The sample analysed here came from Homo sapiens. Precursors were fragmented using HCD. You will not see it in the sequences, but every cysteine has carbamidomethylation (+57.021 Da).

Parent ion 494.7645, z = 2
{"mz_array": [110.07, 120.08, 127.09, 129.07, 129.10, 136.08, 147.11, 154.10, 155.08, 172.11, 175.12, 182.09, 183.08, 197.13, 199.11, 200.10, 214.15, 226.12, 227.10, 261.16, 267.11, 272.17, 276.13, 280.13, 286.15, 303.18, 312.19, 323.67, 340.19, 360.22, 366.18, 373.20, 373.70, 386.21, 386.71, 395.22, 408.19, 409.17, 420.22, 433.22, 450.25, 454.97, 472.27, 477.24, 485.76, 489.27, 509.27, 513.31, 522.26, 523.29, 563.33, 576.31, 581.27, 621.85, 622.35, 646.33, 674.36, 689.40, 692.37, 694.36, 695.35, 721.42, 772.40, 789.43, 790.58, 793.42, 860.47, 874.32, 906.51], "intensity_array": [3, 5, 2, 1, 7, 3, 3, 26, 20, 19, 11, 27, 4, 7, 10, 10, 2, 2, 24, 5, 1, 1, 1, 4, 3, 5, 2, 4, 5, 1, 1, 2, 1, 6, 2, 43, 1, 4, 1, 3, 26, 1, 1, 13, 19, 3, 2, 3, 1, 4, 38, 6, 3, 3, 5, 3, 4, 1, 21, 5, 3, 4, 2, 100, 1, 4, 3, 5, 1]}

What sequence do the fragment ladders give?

Taking the precursor at m/z 494.7645 with its charge of 2+, we get a neutral mass of 987.514 Da.

y series, read from the C-terminus, beginning at water plus a proton (19.018):
y1 175.12: +156.10 = R
y2 303.18: +128.06 = Q
y3 450.25: +147.07 = F
y4 563.33: +113.08 = L/I
y5 692.37: +129.04 = E
y6 789.43: +97.06 = P
y7 860.47: +71.04 = A
Interval from the last y ion to the full peptide (MH+): 128.05 = Q

Peptide matched to the spectrum: QAPEIFQR, computed mass 987.514 Da. The masses do not tell L from I, so that choice is not read from the ladders.

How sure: almost certain
Fragment annotation: 120.08 (imm F), 172.11 (a(2)), 175.12 (y(1)), 182.09 (b(2)-H2O), 183.08 (b(2)-NH3), 199.11 (int. PE-CO), 200.10 (b(2)), 227.10 (int. PE), 276.13 (int. FQ), 280.13 (b(3)-NH3), 286.15 (y(2)-NH3), 303.18 (y(2)), 340.19 (int. PEI), 386.21 (y(6)-H2O^2), 386.71 (y(6)-NH3^2), 395.22 (y(6)^2), 408.19 (b(4)-H2O), 409.17 (b(4)-NH3), 433.22 (y(3)-NH3), 450.25 (y(3)), 485.76 (p-H2O^2), 563.33 (y(4)), 674.36 (y(5)-H2O), 692.37 (y(5)), 772.40 (y(6)-NH3), 789.43 (y(6)), 860.47 (y(7))